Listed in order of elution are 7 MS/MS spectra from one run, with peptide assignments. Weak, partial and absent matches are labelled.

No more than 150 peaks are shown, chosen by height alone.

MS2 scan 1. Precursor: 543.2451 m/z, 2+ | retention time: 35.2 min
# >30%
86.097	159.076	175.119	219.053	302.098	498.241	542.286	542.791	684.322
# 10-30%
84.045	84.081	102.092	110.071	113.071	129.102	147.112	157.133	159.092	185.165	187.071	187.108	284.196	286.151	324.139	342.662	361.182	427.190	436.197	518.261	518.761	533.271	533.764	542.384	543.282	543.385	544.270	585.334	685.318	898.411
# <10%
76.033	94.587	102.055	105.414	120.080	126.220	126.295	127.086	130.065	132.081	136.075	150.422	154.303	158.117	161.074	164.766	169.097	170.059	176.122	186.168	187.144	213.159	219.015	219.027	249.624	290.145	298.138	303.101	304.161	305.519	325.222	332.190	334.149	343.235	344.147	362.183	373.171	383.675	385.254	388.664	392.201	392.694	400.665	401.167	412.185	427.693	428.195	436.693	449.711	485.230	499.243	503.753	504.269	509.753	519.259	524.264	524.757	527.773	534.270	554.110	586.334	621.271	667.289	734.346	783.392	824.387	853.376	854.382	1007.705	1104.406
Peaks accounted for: 110.071 = imm(H); 159.076 = a2; 159.092 = imm(W); 175.119 = y1; 176.122 = y1 iso1; 187.071 = b2; 249.624 = y4++; 290.145 = y2; 302.098 = b3; 303.101 = b3 iso1; 334.149 = y5-NH3++; 342.662 = y5++; 361.182 = y3; 362.183 = y3 iso1; 373.171 = a4; 392.201 = y6++; 401.167 = b4; 449.711 = y7++; 485.230 = y8++; 498.241 = y4; 499.243 = y4 iso1; 667.289 = y5-NH3; 684.322 = y5; 783.392 = y6; 898.411 = y7
Leading candidate: DADVWHADR via the M+1 peak, probability 0.99
Calculated monoisotopic mass: 1083.4734 Da; Protein: RE12806p (SmydA-3, Q9VKN9); Protein positions: 152-160

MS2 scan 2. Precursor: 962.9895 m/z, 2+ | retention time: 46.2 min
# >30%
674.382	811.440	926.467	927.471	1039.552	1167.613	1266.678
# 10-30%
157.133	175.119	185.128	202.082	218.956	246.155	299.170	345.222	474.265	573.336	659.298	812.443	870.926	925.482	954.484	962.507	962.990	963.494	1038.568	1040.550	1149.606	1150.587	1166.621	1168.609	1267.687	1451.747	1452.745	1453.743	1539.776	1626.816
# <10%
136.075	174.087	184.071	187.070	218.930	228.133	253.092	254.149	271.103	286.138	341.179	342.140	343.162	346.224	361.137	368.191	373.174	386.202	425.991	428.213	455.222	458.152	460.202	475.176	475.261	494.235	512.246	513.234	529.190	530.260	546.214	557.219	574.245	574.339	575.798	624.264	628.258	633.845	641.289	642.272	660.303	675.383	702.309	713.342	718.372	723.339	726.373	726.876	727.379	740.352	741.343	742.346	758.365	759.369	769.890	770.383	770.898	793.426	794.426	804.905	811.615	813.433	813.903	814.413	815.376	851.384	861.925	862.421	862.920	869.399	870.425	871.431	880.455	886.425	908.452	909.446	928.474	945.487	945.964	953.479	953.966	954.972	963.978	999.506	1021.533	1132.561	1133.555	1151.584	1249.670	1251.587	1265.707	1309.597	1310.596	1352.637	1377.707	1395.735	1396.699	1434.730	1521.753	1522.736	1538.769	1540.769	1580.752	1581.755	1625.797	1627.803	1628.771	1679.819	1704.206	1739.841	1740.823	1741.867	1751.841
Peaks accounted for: 157.133 = a2; 174.087 = internal-NS-CO; 175.119 = y1; 184.071 = internal-NS-H2O; 185.128 = b2; 187.070 = internal-GE; 202.082 = internal-NS; 228.133 = internal-IN; 246.155 = y2; 253.092 = internal-N[Deamidated]H; 286.138 = internal-GEV; 299.170 = b3; 345.222 = y3; 346.224 = y3 iso1; 361.137 = internal-SSGE; 368.191 = b4-H2O; 373.174 = internal-SGEV; 386.202 = b4; 455.222 = b5-H2O; 474.265 = y4; 494.235 = internal-QIN[Deamidated]H; 512.246 = b6-H2O; 513.234 = b6-NH3; 530.260 = b6; 573.336 = y5; 574.339 = y5 iso1; 575.798 = y10-NH3++; 633.845 = y11++; 641.289 = b7-H2O; 642.272 = b7-NH3; 659.298 = b7; 660.303 = b7 iso1; 674.382 = y6; 675.383 = y6 iso1; 726.876 = y13++; 727.379 = y13++ iso1; 740.352 = b8-H2O; 741.343 = b8-NH3; 742.346 = b8-NH3 iso1; 758.365 = b8; 759.369 = b8 iso1; 770.383 = y14++; 793.426 = y7-H2O; 794.426 = y7-H2O iso1; 804.905 = y15-H2O++; 811.440 = y7; 812.443 = y7 iso1; 813.903 = y15++; 861.925 = y16-H2O++; 862.421 = y16-H2O++ iso1; 862.920 = y16-H2O++ iso2; 869.399 = b9-NH3; 870.926 = y16++; 871.431 = y16++ iso1; 886.425 = b9; 908.452 = y8-H2O; 926.467 = y8; 927.471 = y8 iso1; 928.474 = y8 iso2; 954.484 = prec-NH3++; 962.990 = prec++; 963.494 = prec++ iso1; 999.506 = b10; 1021.533 = y9-H2O; 1039.552 = y9; 1040.550 = y9 iso1; 1149.606 = y10-H2O; 1150.587 = y10-NH3; 1151.584 = y10-NH3 iso1; 1167.613 = y10; 1168.609 = y10 iso1; 1251.587 = b12; 1266.678 = y11; 1267.687 = y11 iso1; 1352.637 = b13; 1377.707 = y12-H2O; 1395.735 = y12; 1434.730 = y13-H2O; 1452.745 = y13; 1453.743 = y13 iso1; 1521.753 = y14-H2O; 1522.736 = y14-NH3; 1539.776 = y14; 1540.769 = y14 iso1; 1580.752 = b15; 1581.755 = b15 iso1; 1626.816 = y15; 1679.819 = b16
Leading candidate: AINSSGEVQIN[Deamidated]HTVEVAR, probability 0.99
Calculated monoisotopic mass: 1923.9650 Da; Protein: Stretchin-Mlck, isoform R (Strn-Mlck, A1ZA73); Protein positions: 629-646

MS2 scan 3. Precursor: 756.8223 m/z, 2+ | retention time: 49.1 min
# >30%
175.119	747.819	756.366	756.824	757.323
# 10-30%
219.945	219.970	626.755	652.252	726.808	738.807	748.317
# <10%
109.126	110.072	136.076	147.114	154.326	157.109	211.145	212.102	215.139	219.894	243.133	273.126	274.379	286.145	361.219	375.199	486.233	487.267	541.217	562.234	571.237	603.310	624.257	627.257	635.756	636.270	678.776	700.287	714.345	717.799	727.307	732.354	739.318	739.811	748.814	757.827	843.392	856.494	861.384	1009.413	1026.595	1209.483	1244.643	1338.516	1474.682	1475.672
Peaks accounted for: 157.109 = y1-H2O; 175.119 = y1; 215.139 = a2; 243.133 = b2; 375.199 = y3; 486.233 = y4-H2O; 603.310 = y5; 624.257 = a5; 626.755 = y10-H2O++; 627.257 = y10-H2O++ iso1; 635.756 = y10++; 652.252 = b5; 700.287 = y11++; 714.345 = y6-H2O; 732.354 = y6; 747.819 = prec-H2O++; 748.317 = prec-H2O++ iso1; 748.814 = prec-H2O++ iso2; 756.824 = prec++; 757.323 = prec++ iso1; 757.827 = prec++ iso2; 843.392 = y7-H2O; 861.384 = y7; 1009.413 = b8; 1209.483 = b10; 1338.516 = b11
Leading candidate: IEELEEEVEAER and a calcium ion in place of two protons (+37.947 Da), position not fixed by the fragments, probability 0.90

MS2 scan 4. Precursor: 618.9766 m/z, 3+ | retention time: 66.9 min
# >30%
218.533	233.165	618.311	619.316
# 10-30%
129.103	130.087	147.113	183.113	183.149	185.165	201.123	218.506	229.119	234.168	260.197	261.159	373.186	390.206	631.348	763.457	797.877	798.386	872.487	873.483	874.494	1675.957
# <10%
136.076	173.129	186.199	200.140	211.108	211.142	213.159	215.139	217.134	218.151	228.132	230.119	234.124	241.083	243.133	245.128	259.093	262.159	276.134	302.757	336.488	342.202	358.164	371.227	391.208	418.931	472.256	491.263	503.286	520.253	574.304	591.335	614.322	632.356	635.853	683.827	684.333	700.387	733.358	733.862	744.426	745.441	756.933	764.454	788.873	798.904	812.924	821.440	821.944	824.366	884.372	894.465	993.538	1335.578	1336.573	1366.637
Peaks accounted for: 129.103 = y1-H2O; 130.087 = y1-NH3; 147.113 = y1; 201.123 = internal-EV-CO; 211.108 = internal-EV-H2O; 215.139 = internal-IE-CO; 228.132 = internal-VGA; 229.119 = internal-EV; 233.165 = a2; 234.168 = a2 iso1; 243.133 = internal-IE; 260.197 = y2; 261.159 = b2; 262.159 = b2 iso1; 342.202 = internal-IEV; 371.227 = y3-H2O; 390.206 = b3; 391.208 = b3 iso1; 503.286 = y4; 614.322 = y5-NH3; 631.348 = y5; 632.356 = y5 iso1; 683.827 = y12++; 684.333 = y12++ iso1; 733.358 = y13++; 733.862 = y13++ iso1; 744.426 = y6; 788.873 = y14-H2O++; 797.877 = y14++; 872.487 = y8; 884.372 = b7; 1366.637 = y12
Leading candidate: FIEVEEDVGALQNELK with a sodium ion in place of a proton (+21.982 Da); the site is not settled, probability 0.90
Protein: RH03361p (TpnC4, Q8SZM6); Protein positions: 77-92

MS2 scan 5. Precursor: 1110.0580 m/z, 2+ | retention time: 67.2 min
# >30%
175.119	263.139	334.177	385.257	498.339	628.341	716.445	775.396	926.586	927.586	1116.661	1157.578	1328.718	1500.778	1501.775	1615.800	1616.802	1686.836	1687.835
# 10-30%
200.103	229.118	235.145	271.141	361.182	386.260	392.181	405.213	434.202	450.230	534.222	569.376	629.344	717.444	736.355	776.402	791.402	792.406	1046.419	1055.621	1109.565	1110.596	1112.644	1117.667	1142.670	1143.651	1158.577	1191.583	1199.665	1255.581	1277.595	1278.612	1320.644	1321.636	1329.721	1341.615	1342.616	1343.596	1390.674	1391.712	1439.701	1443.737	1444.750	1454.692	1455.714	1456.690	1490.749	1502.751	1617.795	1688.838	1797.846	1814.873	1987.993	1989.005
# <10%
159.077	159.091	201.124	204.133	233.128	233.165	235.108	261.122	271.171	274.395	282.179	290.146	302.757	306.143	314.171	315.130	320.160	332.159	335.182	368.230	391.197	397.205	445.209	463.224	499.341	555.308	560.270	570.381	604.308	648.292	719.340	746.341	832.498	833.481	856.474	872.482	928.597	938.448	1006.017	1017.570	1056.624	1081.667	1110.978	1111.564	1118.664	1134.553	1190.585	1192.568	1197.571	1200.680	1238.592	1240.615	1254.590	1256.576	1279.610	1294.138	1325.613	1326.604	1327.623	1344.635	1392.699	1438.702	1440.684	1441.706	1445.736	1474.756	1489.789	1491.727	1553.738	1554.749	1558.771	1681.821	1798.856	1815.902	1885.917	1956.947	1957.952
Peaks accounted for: 175.119 = y1; 200.103 = internal-AQ; 235.108 = internal-YA; 235.145 = a2; 263.139 = b2; 271.141 = internal-AAQ; 271.171 = y2-NH3; 282.179 = internal-ALP; 306.143 = internal-YAA; 315.130 = internal-QAD; 334.177 = b3; 335.182 = b3 iso1; 368.230 = y3-NH3; 385.257 = y3; 386.260 = y3 iso1; 397.205 = internal-E[Carbamidomethyl]PI; 405.213 = b4; 434.202 = internal-YAAQ; 498.339 = y4; 499.341 = y4 iso1; 569.376 = y5; 570.381 = y5 iso1; 604.308 = b6; 716.445 = y6; 717.444 = y6 iso1; 719.340 = b7; 926.586 = y8; 927.586 = y8 iso1; 928.597 = y8 iso2; 1112.644 = y9; 1199.665 = y10; 1328.718 = y11; 1329.721 = y11 iso1; 1443.737 = y12; 1444.750 = y12 iso1; 1500.778 = y13; 1501.775 = y13 iso1; 1615.800 = y14; 1616.802 = y14 iso1; 1617.795 = y14 iso2; 1686.836 = y15; 1687.835 = y15 iso1; 1688.838 = y15 iso2; 1797.846 = y16-NH3; 1798.856 = y16-NH3 iso1; 1814.873 = y16; 1885.917 = y17; 1956.947 = y18; 1957.952 = y18 iso1
Leading candidate: VYAAQADGDESE[Carbamidomethyl]PIFALPLR, probability 0.40; alternatively VYAAQADGDE[Carbamidomethyl]SEPIFALPLR, probability 0.30
The doubt is over which residue is modified.

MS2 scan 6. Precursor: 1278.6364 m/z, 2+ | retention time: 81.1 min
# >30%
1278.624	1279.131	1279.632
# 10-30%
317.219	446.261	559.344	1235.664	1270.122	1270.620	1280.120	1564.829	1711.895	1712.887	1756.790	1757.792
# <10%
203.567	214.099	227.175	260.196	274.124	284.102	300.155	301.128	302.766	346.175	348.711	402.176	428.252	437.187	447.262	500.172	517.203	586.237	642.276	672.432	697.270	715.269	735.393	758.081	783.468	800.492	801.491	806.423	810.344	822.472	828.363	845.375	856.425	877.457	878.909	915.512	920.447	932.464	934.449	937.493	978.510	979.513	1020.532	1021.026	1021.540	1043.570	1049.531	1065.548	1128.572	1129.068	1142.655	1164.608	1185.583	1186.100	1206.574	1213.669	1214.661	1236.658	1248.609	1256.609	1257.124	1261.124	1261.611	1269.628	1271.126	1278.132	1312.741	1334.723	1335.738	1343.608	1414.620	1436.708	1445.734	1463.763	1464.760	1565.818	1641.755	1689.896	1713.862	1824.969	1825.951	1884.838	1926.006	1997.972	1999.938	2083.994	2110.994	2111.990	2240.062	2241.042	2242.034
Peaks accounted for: 227.175 = internal-LL; 260.196 = y2; 284.102 = b2-NH3; 300.155 = internal-LEG; 301.128 = b2; 317.219 = y3; 402.176 = b3; 428.252 = y4-H2O; 446.261 = y4; 447.262 = y4 iso1; 500.172 = b4-NH3; 517.203 = b4; 559.344 = y5; 672.432 = y6; 715.269 = b6-NH3; 783.468 = y7-NH3; 800.492 = y7; 801.491 = y7 iso1; 828.363 = b7-NH3; 845.375 = b7; 915.512 = y8; 1020.532 = y18++; 1021.026 = y18++ iso1; 1043.570 = y9; 1128.572 = y20++; 1129.068 = y20++ iso1; 1142.655 = y10; 1185.583 = y21++; 1213.669 = y11; 1214.661 = y11 iso1; 1269.628 = prec-H2O++; 1270.122 = prec-NH3++; 1270.620 = prec-NH3++ iso1; 1271.126 = prec-NH3++ iso2; 1278.624 = prec++; 1279.131 = prec++ iso1; 1279.632 = prec++ iso2; 1312.741 = y12; 1343.608 = b11; 1414.620 = b12; 1445.734 = y13-H2O; 1463.763 = y13; 1464.760 = y13 iso1; 1564.829 = y14; 1641.755 = b14; 1711.895 = y15; 1712.887 = y15 iso1; 1756.790 = b15; 1757.792 = b15 iso1; 1824.969 = y16; 1884.838 = b16; 1926.006 = y17; 2110.994 = b18; 2240.062 = b19
Leading candidate: WNTDNTLFTEVAVQDQLLEGLK + a sodium ion in place of a proton (+21.982 Da) (site open), probability 0.90
Protein: Voltage-dependent anion-selective channel (porin, Q94920); Protein positions: 74-95

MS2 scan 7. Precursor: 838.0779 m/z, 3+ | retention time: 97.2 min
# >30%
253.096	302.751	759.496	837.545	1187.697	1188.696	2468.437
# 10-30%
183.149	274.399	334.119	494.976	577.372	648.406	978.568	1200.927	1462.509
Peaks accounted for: 334.119 = b2; 577.372 = y5; 648.406 = y6; 1187.697 = y11; 1188.696 = y11 iso1
Leading candidate: WM[Oxidation]PDADFGTWTPLTEVAGLFLK via the M+1 peak, probability 0.60

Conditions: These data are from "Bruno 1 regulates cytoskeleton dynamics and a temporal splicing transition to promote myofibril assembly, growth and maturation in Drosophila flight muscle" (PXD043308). The biological material was derived from Drosophila melanogaster. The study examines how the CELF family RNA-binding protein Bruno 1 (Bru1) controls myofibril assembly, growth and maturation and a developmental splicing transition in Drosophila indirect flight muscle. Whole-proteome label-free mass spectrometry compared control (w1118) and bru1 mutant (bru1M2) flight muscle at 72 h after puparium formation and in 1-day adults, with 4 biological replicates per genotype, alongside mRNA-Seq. Proteins were digested with trypsin. Fragment spectra were generated by HCD and measured on Q Exactive HF.